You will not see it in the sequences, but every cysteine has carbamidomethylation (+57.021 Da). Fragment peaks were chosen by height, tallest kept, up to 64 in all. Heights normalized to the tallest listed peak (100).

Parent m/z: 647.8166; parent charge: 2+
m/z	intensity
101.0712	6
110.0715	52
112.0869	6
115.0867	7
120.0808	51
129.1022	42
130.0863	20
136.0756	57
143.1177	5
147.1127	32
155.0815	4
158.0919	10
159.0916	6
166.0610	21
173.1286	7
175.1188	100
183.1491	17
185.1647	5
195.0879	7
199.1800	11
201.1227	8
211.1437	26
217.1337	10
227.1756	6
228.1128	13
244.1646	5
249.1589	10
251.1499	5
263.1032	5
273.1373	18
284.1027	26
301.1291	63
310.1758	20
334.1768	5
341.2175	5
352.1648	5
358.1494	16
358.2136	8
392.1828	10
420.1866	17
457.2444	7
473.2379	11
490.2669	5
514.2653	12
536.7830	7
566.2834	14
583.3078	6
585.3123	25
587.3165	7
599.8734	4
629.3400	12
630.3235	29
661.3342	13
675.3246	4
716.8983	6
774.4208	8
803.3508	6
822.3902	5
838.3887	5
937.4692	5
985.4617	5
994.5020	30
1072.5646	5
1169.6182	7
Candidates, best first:
1) YHGYIFGFYK [secure, 99%]
Formula: C67H83N13O14
Error: +0.3 ppm
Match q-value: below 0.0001
Organism: Homo sapiens
Assignments: 110.0715 imm. H; 120.0808 imm. F; 129.1022 y1-18; 130.0863 y1-17; 136.0756 imm. Y; 147.1127 y1; 195.0879 internal HG; 273.1373 a2; 301.1291 b2; 310.1758 y2; 334.1768 internal GYI; 352.1648 internal FGF; 358.1494 b3; 457.2444 y3; 514.2653 y4; 566.2834 y9^2+; 661.3342 y5; 774.4208 y6; 838.3887 b7; 985.4617 b8; 994.5020 y8

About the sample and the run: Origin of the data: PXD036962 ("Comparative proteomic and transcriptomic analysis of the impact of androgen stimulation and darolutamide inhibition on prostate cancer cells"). Taxonomy: Homo sapiens. Recorded for this sample: strain: VCaP; material: prostate cancer cell line. For digestion, trypsin was used. Spectra were acquired by HCD fragmentation; the instrument was Q Exactive Plus.